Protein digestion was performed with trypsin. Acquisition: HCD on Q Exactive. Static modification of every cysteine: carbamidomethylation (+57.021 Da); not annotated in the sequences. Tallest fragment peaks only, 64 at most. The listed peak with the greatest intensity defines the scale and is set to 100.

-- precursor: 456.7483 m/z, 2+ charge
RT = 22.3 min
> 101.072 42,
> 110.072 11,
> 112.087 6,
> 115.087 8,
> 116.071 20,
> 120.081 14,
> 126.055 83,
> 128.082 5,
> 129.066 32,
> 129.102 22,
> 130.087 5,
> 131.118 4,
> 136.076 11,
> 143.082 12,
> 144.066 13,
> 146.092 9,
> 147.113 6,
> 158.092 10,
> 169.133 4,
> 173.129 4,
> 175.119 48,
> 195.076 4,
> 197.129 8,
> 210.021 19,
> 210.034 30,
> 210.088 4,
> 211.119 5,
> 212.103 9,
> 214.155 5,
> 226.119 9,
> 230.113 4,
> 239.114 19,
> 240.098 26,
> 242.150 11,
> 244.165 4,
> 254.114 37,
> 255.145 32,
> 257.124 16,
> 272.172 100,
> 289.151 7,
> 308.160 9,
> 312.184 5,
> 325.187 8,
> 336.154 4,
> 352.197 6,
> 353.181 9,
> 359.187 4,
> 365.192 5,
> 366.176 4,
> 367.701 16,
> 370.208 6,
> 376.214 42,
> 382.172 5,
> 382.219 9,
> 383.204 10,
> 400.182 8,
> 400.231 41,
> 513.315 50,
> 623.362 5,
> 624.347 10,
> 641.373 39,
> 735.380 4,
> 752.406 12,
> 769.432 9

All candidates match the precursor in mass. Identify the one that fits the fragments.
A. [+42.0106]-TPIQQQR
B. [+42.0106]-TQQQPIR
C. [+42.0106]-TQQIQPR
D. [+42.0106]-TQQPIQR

C fits best.

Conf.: 99%
Peak identities:
101.072  immonium Q
112.087  immonium R-NH3
116.071  a1
144.066  b1
158.092  y1-NH3
175.119  y1
214.155  internal QI-CO
226.119  internal QP
242.150  internal QI
254.114  b2-H2O
255.145  y2-NH3
257.124  internal QQ
272.172  y2
370.208  internal QQI
382.172  b3-H2O
382.219  y3-H2O
383.204  y3-NH3
400.182  b3
400.231  y3
513.315  y4
624.347  y5-NH3
641.373  y5
752.406  y6-NH3
769.432  y6